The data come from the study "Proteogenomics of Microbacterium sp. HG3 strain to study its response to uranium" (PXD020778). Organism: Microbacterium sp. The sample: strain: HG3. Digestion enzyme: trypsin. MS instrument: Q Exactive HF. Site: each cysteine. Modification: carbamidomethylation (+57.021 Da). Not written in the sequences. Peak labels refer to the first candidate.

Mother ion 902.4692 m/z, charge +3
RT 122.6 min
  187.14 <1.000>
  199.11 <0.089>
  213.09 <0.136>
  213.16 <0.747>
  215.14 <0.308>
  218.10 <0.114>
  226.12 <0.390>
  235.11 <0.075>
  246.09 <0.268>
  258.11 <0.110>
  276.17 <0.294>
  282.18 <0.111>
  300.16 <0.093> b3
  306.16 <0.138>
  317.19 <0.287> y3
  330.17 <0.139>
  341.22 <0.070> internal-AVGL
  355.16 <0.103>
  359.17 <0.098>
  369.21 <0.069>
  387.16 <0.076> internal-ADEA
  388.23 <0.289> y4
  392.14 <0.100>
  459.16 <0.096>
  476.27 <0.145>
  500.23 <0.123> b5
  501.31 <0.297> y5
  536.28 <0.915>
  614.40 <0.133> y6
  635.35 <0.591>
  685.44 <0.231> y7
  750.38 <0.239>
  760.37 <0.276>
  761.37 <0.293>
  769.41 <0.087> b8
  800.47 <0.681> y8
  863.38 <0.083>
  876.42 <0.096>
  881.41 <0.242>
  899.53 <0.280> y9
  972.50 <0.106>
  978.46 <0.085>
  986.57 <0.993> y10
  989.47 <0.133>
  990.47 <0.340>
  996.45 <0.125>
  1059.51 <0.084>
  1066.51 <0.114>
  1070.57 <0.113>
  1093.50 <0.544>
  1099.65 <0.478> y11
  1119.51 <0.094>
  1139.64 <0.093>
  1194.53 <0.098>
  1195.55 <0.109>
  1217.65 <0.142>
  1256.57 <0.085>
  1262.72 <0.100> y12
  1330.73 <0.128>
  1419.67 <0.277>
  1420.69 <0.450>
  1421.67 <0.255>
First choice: LADEAVGLGGSTAAETYLSVDALLAAAR, high
Chemical formula: C117H193N31O42; Intensity explained: 28%; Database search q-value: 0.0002; Observed mass: 2704.386 Da